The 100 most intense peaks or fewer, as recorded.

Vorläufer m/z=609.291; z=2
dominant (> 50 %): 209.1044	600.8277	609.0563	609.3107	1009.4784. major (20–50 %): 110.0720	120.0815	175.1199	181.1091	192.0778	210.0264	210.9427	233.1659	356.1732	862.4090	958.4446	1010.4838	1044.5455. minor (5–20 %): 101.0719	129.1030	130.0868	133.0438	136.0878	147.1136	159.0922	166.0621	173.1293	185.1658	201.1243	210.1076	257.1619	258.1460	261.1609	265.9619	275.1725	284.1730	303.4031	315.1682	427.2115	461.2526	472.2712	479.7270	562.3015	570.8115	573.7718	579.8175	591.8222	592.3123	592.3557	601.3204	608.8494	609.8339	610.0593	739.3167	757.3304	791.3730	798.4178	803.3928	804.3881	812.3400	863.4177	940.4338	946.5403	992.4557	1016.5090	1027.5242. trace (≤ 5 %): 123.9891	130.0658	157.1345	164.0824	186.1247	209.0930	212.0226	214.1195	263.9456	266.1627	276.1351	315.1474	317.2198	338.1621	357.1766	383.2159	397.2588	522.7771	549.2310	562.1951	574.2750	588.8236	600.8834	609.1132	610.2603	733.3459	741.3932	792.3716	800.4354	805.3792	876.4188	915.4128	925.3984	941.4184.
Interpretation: AHFANDTWQK, very strong, 99%
PTMs: none
Monoisotopic mass: 1216.5625 Da
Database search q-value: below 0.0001
Protein: Synaptic plasticity regulator PANTS (Dmel\CG15908, Q4QPU3)
Taxon: Drosophila melanogaster
Neutral mass: 1216.567 Da
Peak annotations: 147.11 y1+, 275.17 y2+, 461.25 y3+, 562.30 y4+, 791.37 y6+, 862.41 y7+, 1009.48 y8+, 573.77 y9++, 209.10 b2+, 356.17 b3+, 427.21 b4+, 757.33 b7+, 129.10 y1-H2O+, 130.09 y1-NH3+, 257.16 y2-H2O+, 258.15 y2-NH3+, 992.46 y8-NH3+, 338.16 b3-H2O+, 739.32 b7-H2O+, 925.40 b8-H2O+, 181.11 a2+, 101.07 imm. Q, 110.07 imm. H, 120.08 imm. F, 159.09 imm. W, 210.11 b2+ iso1, 357.18 b3+ iso1, 574.28 y9++ iso1, 792.37 y6+ iso1, 863.42 y7+ iso1, 1010.48 y8+ iso1
Further peaks fit a co-eluting peptide: FIC(cam)GTQDIHK [z=2] - 261.16 b2+, 284.17 y2+, 397.26 y3+, 741.39 y6+, 798.42 y7+, 958.44 y8+

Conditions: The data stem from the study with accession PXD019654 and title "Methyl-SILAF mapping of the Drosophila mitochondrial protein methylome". Biological source: Drosophila melanogaster. The sample was digested using trypsin. Spectra were acquired by HCD fragmentation.